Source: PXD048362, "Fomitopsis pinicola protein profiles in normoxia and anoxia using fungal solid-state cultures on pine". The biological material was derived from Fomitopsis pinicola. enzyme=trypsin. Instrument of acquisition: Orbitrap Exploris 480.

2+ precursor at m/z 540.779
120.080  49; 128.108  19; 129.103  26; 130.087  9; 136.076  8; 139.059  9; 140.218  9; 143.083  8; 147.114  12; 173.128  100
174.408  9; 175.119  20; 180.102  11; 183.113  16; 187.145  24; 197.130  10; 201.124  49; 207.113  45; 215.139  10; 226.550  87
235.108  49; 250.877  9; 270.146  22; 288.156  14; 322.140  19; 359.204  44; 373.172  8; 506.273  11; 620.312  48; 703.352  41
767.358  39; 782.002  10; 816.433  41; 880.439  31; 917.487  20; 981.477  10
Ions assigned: y1 at 175.119, y3 at 359.204, y4 at 506.273, y5 at 620.312, y6 at 767.358, y7 at 880.439, y8 at 981.477, b2 at 201.124, y6-64 at 703.352, y7-64 at 816.433, y8-64 at 917.487, b2-18 at 183.113, a2 at 173.128, TL-28 internal at 187.145, TL-18 internal at 197.130, TL internal at 215.139, Imm-F at 120.080
Best hit: VTLM(ox)NFPSR
ID confidence: 99%
Other contenders: -
PTMs: oxidation on M4
Chemical formula: C47H77N13O14S
Share of listed intensity explained: 60%
Residues the ladder does not order: P7-S8